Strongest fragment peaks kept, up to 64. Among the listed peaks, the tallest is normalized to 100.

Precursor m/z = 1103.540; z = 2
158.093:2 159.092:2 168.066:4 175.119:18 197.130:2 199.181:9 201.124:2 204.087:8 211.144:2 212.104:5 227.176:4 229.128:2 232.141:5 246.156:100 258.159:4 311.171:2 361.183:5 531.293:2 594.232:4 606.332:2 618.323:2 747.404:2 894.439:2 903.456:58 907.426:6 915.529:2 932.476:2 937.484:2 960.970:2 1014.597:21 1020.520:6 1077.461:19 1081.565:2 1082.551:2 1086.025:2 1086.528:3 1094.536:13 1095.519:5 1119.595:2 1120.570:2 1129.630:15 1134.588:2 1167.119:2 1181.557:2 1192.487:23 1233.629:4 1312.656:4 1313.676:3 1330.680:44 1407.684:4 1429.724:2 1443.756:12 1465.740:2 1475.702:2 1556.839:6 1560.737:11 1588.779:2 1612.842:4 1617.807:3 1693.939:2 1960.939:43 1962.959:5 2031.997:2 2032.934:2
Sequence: WVDGNPISADDVALLSAVDAR + a sodium ion in place of a proton (+21.982 Da) (site open) - 90%
From protein: C-type lectin domain-containing protein (DPMN_120868, A0A9D4GPR0)
Position in protein: 166-186
Organism: Dreissena polymorpha
Identified fragments: 246.156 [y2] | 1960.939 [b19] | 1192.487 [b11] | 1014.597 [y10] | 1077.461 [b10] | 175.119 [y1] | 1129.630 [y11] | 1094.536 [precursor-H2O²⁺] | 199.181 [internal LL-CO] | 361.183 [y3] | 212.104 [internal NP] | 594.232 [b5] | 227.176 [internal LL] | 1612.842 [y16] | 258.159 [a2] | 201.124 [internal IS] | 211.144 [internal PI] | 915.529 [y9] | 229.128 [y2-NH3] | 2031.997 [b20] | 618.323 [y6] | 158.093 [y1-NH3] | 159.092 [immonium W] | 531.293 [y5] | 1475.702 [b14] | 1588.779 [b15] | 960.970 [y19²⁺]

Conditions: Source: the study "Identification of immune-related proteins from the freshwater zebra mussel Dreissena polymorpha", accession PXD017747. The sample is from Dreissena polymorpha. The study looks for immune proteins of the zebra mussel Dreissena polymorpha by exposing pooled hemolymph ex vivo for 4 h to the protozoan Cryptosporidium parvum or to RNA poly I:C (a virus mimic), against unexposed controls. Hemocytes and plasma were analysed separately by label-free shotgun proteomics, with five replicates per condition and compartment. Peptides were generated by digestion with trypsin. Measured on Q Exactive HF.